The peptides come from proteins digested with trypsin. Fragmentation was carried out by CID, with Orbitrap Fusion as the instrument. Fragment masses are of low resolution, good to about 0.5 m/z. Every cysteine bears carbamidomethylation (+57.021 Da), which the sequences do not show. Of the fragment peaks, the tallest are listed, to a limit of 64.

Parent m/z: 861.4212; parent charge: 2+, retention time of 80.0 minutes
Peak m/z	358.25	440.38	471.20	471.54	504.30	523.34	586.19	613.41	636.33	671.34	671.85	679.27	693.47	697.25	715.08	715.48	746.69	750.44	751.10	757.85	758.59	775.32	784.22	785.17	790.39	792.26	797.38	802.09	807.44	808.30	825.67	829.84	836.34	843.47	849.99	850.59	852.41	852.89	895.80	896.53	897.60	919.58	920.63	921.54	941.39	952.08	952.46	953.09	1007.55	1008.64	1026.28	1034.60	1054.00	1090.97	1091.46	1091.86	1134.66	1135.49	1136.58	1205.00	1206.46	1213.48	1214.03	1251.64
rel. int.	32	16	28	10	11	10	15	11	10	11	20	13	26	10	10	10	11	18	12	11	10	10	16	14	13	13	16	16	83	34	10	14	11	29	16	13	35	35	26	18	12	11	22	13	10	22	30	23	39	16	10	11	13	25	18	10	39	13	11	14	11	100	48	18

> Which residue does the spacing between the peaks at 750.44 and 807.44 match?
For a gap of 57.00, the match is glycine (G), with residue mass 57.02.

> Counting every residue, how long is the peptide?
Its length is 16 residues.

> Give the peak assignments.
m/z 358.25: b_3
m/z 440.38: y_3
m/z 471.20: b_4
m/z 504.30: y_10(2+)
m/z 586.19: b_5
m/z 636.33: y_5
m/z 693.47: y_6
m/z 697.25: b_6-18
m/z 715.48: b_6
m/z 750.44: y_7
m/z 790.39: y_8-17
m/z 807.44: y_8
m/z 808.30: y_8 M+1
m/z 852.41: prec-18(2+)
m/z 920.63: y_9
m/z 921.54: y_9 M+1
m/z 1007.55: y_10
m/z 1008.64: y_10 M+1
m/z 1136.58: y_11
m/z 1251.64: y_12

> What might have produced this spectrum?
1. [+27.9949]-TVELDESLGGGPVQHR (probable, 85%)